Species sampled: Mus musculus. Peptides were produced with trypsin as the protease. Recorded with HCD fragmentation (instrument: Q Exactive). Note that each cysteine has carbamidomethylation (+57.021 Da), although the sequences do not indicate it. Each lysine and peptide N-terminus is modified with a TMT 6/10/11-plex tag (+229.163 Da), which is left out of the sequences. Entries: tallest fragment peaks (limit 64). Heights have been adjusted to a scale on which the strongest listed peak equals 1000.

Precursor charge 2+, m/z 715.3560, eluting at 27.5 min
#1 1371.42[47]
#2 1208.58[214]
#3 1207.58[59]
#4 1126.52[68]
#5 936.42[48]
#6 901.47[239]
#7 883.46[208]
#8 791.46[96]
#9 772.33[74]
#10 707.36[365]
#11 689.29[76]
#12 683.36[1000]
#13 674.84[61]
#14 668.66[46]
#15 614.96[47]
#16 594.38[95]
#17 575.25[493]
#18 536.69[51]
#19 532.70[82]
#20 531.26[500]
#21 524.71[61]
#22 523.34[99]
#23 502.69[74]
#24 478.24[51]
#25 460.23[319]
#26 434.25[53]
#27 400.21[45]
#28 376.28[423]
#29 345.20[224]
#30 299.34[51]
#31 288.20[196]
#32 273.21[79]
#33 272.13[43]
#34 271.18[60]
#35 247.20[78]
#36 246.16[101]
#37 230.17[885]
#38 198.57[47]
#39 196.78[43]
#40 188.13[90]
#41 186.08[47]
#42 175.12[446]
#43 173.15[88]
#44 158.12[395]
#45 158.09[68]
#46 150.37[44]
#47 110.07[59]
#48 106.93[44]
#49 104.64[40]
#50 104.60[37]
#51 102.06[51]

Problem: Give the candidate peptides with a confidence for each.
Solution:
1) DDDNM(ox)AFK, probability 99%

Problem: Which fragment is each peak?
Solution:
- y1, 376.28
- y2, 523.34
- y3, 594.38
- b1, 345.20
- b2, 460.23
- b3, 575.25
- b4, 689.29
- y5-CH4SO, 791.46
- b5-CH4SO, 772.33
- precursor-CH4SO²⁺, 683.36
- cleaved tag, 230.17